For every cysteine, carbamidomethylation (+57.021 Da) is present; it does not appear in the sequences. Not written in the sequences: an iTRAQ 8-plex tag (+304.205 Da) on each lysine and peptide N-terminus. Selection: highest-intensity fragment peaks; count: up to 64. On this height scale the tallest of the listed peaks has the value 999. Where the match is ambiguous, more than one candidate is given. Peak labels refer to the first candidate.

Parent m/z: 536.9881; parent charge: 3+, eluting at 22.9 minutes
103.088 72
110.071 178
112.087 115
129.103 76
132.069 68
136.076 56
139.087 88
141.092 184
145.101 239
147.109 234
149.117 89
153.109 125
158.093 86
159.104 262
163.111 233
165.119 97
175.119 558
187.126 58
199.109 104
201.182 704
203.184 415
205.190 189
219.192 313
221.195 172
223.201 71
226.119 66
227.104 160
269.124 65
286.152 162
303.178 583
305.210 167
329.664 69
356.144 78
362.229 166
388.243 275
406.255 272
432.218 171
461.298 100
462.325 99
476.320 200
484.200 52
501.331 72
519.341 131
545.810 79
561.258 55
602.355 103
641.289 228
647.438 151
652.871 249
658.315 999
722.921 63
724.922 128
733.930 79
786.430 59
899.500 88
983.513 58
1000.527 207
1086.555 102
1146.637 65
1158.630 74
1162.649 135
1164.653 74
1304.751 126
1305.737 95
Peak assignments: y1 (175.119) | y2 (303.178) | y3 (432.218) | y4 (561.258) | y5 (658.315) | y5++ (329.664) | y6++ (545.810) | y7++ (602.355) | b1 (406.255) | b2 (519.341) | b3++ (476.320) | y1-NH3 (158.093) | y2-NH3 (286.152) | y5-NH3 (641.289) | b2-H2O (501.331) | internal PEE (356.144) | internal PEEQ (484.200) | imm R-NH3 (112.087) | intact tag (305.210)
Match: TLKPEEQR
Est. probability: 0.99
Modifications: only the fixed ones
Matched intensity: 38%
Backbone bonds with an ion: 7 of 7
Measured neutral mass: 1607.942 Da

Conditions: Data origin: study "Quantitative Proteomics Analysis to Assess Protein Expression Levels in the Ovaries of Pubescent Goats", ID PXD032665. The sample was taken from Capra hircus. Peptides were produced with trypsin as the protease. What were the spectra measured on? Q Exactive HF.